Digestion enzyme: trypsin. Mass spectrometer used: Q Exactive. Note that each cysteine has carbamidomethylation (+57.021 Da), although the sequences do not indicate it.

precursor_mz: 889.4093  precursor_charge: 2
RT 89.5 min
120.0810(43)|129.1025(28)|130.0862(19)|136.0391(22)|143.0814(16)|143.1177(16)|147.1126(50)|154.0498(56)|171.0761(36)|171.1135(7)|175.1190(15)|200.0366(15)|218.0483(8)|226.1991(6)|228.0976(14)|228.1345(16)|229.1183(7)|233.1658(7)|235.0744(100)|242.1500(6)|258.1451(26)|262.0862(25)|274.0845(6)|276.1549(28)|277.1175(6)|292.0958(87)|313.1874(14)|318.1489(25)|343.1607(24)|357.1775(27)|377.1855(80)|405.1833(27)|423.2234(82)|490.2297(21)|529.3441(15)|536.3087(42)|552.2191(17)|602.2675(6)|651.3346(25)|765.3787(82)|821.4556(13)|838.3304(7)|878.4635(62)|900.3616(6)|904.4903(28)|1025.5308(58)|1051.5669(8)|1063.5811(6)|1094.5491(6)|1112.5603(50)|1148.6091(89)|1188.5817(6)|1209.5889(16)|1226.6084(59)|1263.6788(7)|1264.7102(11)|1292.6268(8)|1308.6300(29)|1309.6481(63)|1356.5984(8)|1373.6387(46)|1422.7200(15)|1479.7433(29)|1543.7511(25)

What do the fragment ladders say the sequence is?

The precursor is at m/z 889.4093, its charge is 2+, and its neutral mass is 1776.804 Da.

y ions, from the C-terminus, starting at water plus a proton (19.018):
y1 147.1126: +128.0948 = K
y2 276.1549: +129.0423 = E
y3 423.2234: +147.0685 = F
y4 536.3087: +113.0853 = L/I
y5 651.3346: +115.0259 = D
y6 765.3787: +114.0441 = N
y7 878.4635: +113.0848 = L/I
y8 1025.5308: +147.0673 = F
y9 1112.5603: +87.0295 = S
y10 1226.6084: +114.0481 = N
y11 1373.6387: +147.0303 = M(+15.99)
y13 1543.7511: +170.1124 = a gap that fits A + V, or G + L/I (order open)
Step from the last y ion to MH+: 234.06 = a gap that fits M(+15.99) + S (order open)

From the N-terminus, the b series, with one proton (1.007) as its origin:
b2 235.0744: +234.0671 = a gap that fits M(+15.99) + S (order open)
b3 292.0958: +57.0214 = G
b4 405.1833: +113.0875 = L/I
b5 552.2191: +147.0358 = M(+15.99)
b? 900.3616: +348.1425 = residues left unassigned

Partial sequence: [234.0671]GLM[+15.9949]NSFLNDLFEK. L stands for leucine or isoleucine, which have the same mass.

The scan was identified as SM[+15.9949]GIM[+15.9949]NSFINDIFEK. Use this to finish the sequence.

The gap of 234.0671 is SM[+15.9949], calculated 234.067.
The whole peptide comes to 1776.806 Da, against 1776.804 measured.

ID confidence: 0.99
Fragment ions:
235.07: b2
292.10: b3
423.22: y3
765.38: y6
377.19: a4
1309.65: y11-CH4SO
878.46: y7
1226.61: y10
1025.53: y8
147.11: y1
1112.56: y9
1373.64: y11
120.08: immonium F
536.31: y4
171.08: b2-CH4SO
1479.74: y13-CH4SO
129.10: y1-H2O
276.15: y2
405.18: b4
258.15: y2-H2O
651.33: y5
1543.75: y13
262.09: M[+15.9949]N internal
318.15: M[+15.9949]GI internal
343.16: IND internal
490.23: FIND internal
130.09: y1-NH3
552.22: b5
1209.59: y10-NH3
143.12: GI-CO internal
228.13: IN internal
1422.72: y12-CH4SO
228.10: b3-CH4SO
1356.60: y11-NH3
229.12: DI internal
171.11: GI internal
274.08: b3-H2O
900.36: b8
277.12: FE internal
1094.55: y9-H2O